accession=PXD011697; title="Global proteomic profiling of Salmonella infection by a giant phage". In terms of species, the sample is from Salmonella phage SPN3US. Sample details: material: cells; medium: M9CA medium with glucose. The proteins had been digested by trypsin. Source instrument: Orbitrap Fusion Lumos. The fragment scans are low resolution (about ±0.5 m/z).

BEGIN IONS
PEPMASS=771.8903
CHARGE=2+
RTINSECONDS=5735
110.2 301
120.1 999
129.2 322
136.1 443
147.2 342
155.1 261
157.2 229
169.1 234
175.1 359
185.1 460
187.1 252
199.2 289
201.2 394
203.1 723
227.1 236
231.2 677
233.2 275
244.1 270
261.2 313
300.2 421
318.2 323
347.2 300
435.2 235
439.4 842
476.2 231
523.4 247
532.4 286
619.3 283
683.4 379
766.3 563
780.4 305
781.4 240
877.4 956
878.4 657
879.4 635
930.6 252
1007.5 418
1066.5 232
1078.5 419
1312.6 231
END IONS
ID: TESFAQLFE(+14.02)ESLK
Conf.: 85%
Other contenders: TESFAQLFEE(+14.02)SLK (prob. 5%)
Modifications: methylation on E9
Chemical formula: C70H107N15O24
Theoretical neutral mass: 1541.7613 Da
Precursor mass error: +3.0 ppm
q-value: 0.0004
Precursor neutral mass: 1541.766 Da
Residues the ladder does not order: T1-E2, S11-L12
Peak assignments under the best match: y1 (147.2); y3 (347.2); y4 (476.2); y5 (619.3); y6 (766.3); y7 (879.4); y8 (1007.5); y9 (1078.5); y11 (1312.6); b2 (231.2); b3 (318.2); y1-H2O (129.2); b3-H2O (300.2); a2 (203.1); Imm-F (120.1)